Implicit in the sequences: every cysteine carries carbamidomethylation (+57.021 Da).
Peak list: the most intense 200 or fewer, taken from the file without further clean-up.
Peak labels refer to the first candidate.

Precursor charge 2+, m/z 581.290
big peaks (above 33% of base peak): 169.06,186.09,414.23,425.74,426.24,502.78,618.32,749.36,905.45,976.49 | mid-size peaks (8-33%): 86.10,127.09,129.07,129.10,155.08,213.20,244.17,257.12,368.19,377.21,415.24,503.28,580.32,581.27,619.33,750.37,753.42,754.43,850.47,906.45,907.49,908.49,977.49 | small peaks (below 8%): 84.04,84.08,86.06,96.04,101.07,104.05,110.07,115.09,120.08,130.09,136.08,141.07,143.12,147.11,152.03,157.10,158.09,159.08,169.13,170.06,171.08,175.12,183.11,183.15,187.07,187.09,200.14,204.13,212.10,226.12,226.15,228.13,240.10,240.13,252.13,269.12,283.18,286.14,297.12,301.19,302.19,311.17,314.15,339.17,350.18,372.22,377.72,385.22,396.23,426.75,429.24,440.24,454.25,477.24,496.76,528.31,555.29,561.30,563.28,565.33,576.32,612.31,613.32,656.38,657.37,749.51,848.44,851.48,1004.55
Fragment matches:
84.04  immonium Q-NH3
84.08  immonium K-NH3
101.07  immonium Q
104.05  immonium M
120.08  immonium F
127.09  internal GP-CO
129.07  internal AG
129.10  y1-H2O+
130.09  y1-NH3+
147.11  y1+
155.08  internal GP
157.10  internal GV
158.09  a2+
169.06  b2-NH3+
170.06  b2-NH3+ 13C
171.08  internal P[Oxidation]G
186.09  b2+
187.09  b2+ 13C
226.15  y2-H2O+
228.13  internal AGV
240.10  b3-NH3+
244.17  y2+
257.12  b3+
283.18  y3-H2O+
297.12  b4-NH3+
301.19  y3+
314.15  b4+
414.23  y4+
415.24  y4+ 13C
561.30  y5+
618.32  y6+
619.33  y6+ 13C
749.36  y7+
750.37  y7+ 13C
848.44  y8+
905.45  y9+
906.45  y9+ 13C
976.49  y10+
977.49  y10+ 13C
Best match: GQAGVMGFP[Oxidation]GPK
Estimated confidence: very strong
Mods: oxidation on P9
Matched intensity: 56%
Bonds covered: 10 of 11
From protein: Collagen alpha-1(I) chain (COL1A1, P02452)
Protein positions: 575-586
Precursor neutral mass: 1160.565 Da
Order not shown by the fragments: G1-Q2

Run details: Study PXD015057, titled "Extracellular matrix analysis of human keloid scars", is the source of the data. The sample was obtained from Homo sapiens. Digested with trypsin. For these measurements the instrument was Q Exactive.